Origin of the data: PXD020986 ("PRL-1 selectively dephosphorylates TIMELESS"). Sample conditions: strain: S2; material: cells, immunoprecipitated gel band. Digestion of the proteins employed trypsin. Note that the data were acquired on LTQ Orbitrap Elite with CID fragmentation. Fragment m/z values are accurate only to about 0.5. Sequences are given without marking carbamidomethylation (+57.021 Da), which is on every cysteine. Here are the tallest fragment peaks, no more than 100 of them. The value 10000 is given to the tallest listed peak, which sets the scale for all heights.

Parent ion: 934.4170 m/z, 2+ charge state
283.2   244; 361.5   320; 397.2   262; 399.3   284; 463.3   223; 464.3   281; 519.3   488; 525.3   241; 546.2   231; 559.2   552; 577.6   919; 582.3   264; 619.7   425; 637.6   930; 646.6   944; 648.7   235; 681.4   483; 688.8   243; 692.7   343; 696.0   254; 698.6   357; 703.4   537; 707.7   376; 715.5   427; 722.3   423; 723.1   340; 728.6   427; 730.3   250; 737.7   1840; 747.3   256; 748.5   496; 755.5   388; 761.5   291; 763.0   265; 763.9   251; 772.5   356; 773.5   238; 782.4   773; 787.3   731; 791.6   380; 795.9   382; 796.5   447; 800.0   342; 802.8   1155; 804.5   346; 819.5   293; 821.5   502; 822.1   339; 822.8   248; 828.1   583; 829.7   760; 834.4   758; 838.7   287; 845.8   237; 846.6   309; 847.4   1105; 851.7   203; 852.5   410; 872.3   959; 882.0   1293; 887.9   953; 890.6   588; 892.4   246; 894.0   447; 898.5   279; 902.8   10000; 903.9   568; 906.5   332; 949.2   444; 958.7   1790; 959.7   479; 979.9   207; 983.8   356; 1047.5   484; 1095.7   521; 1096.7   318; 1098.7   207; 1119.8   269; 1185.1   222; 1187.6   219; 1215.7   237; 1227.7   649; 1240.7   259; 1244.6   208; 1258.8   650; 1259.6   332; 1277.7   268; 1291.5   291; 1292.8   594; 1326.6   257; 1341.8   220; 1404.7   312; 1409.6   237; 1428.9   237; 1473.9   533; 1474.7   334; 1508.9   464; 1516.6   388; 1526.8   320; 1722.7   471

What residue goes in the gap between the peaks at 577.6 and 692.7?
The difference is 115.1, which corresponds to aspartate (D), residue mass 115.0.

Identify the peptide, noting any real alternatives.
SIM[Oxidation]DFYHHEDLSVMK (confidence 99%)

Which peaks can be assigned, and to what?
463.3 b4, 464.3 y4, 577.6 y5, 637.6 b10-H2O++, 646.6 b10++, 692.7 y6, 737.7 b12-H2O++, 755.5 b6-H2O, 821.5 y7, 882.0 y14-H2O++, 892.4 b7-H2O, 958.7 y8, 959.7 y8 isotope, 1047.5 b8, 1095.7 y9, 1096.7 y9 isotope, 1240.7 y10-H2O, 1258.8 y10, 1404.7 b11, 1473.9 b12-H2O, 1474.7 b12-H2O isotope